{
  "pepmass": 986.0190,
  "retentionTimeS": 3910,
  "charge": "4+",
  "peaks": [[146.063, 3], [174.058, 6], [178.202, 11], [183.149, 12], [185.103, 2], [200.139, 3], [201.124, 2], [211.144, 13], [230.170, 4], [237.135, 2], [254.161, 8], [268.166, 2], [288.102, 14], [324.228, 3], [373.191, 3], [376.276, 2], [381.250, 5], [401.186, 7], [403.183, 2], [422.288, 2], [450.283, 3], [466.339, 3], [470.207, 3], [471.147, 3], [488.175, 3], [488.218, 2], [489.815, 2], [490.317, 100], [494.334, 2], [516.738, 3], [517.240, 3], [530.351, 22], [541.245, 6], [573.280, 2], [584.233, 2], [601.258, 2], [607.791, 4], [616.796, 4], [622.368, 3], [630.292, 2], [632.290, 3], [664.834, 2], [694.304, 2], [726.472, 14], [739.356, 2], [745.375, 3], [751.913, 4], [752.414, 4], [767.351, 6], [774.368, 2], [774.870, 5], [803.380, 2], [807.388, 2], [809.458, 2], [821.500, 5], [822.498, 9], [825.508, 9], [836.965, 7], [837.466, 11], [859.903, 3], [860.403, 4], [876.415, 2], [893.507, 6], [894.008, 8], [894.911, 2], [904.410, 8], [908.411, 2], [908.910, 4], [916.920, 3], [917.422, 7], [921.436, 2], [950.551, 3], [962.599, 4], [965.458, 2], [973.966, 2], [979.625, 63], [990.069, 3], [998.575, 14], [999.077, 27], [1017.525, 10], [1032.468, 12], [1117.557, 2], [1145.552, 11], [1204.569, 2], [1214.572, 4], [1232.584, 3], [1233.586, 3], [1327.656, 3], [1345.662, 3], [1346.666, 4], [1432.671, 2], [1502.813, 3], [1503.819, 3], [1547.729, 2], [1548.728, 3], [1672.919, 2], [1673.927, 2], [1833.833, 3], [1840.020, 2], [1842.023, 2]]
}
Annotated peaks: 376.276 -> y1, 530.351 -> y3, 726.472 -> y5, 979.625 -> y7, 490.317 -> y7++, 1502.813 -> y12, 751.913 -> y12++, 1672.919 -> y14, 836.965 -> y14++, 893.507 -> y15++, 998.575 -> y17++, 174.058 -> b1, 288.102 -> b2, 401.186 -> b3, 488.218 -> b4, 630.292 -> b6, 767.351 -> b7, 904.410 -> b8, 1032.468 -> b9, 516.738 -> b9++, 1145.552 -> b10, 573.280 -> b10++, 1232.584 -> b11, 616.796 -> b11++, 1345.662 -> b12, 1547.729 -> b14, 774.368 -> b14++, 859.903 -> b16++, 916.920 -> b17++, 962.599 -> y7-NH3, 990.069 -> y17-NH3++, 470.207 -> b4-H2O, 541.245 -> b5-H2O, 1214.572 -> b11-H2O, 607.791 -> b11-H2O++, 1327.656 -> b12-H2O, 908.411 -> b17-NH3++, 146.063 -> a1, 373.191 -> a3, 739.356 -> a7, 876.415 -> a8, 1117.557 -> a10, 183.149 -> int(IP-CO), 201.124 -> int(LS), 211.144 -> int(IP), 254.161 -> int(PR), 324.228 -> int(IPL), 381.250 -> int(PLIG), 403.183 -> int(HHQ), 450.283 -> int(PRPV), 494.334 -> int(PLIGL), 230.170 -> tag ion, 517.240 -> b9++ iso1, 752.414 -> y12++ iso1, 837.466 -> y14++ iso1, 860.403 -> b16++ iso1, 894.008 -> y15++ iso1, 908.910 -> b17-NH3++ iso1, 999.077 -> y17++ iso1, 1233.586 -> b11 iso1, 1346.666 -> b12 iso1, 1503.819 -> y12 iso1, 1548.728 -> b14 iso1, 1673.927 -> y14 iso1
Putative peptide: [Acetyl]-MNLSAAHHQISLSDGNNIPLIGLGTYSDPRPVPGK[TMT6plex], near certain, 99%
Modifications: acetylation on the N-terminus and a TMT 6/10/11-plex tag on K35
Formula: C170[13C]4H279N48[15N]O53S
Backbone bonds with an ion: 22 of 34
Protein match: Aldo-keto reductase family 1 member D1 (Akr1d1, Q8VCX1)
Location: 1-35
Precursor neutral mass: 3940.047 Da
Stretches of unproven order: S13-D14, G15-N16, P19-L20, G22-L23, G24-D28, P29-R30, P31-V32, P33-G34

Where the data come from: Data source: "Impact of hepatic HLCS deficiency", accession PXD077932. Sample species: Mus musculus. Recorded for this sample: run type: fraction series; material: liver; genotype: Hlcs floxed; time: 24 h fasted; tmt mix: eGFP-injected control and iCre-injected Hlcs liver knockout; fraction: 7. The sample was digested using trypsin. Fragmentation was carried out by HCD, with Orbitrap Fusion Lumos as the instrument.